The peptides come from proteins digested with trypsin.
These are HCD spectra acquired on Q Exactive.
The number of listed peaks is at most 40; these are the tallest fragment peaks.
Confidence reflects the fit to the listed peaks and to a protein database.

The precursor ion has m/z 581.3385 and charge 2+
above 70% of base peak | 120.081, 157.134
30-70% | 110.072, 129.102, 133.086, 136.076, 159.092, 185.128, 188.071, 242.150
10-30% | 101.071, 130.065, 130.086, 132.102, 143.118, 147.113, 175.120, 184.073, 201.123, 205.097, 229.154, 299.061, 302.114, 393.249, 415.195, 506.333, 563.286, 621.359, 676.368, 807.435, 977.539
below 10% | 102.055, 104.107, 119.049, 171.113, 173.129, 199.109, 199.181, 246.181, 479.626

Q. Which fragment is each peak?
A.
147.113	y1+ +K
246.181	y2+ +V
393.249	y3+ +F
506.333	y4+ +L
621.359	y5+ +D
807.435	y6+ +W
977.539	y8+ +GL
185.128	b2+ +LA
242.150	b3+ +G
129.102	y1-H2O+
130.086	y1-NH3+
229.154	y2-NH3+
157.134	a2+
143.118	internal GL-CO
171.113	internal GL
302.114	internal WD
415.195	internal LWD
120.081	imm F
159.092	imm W

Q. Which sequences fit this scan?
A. LAGLWDLFVK, confident

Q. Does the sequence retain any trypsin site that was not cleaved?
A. The peptide contains none.

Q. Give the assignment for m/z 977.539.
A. Ion y8+ is the peak at m/z 977.539: the last 8 residues (GLWDLFVK), charge 1+.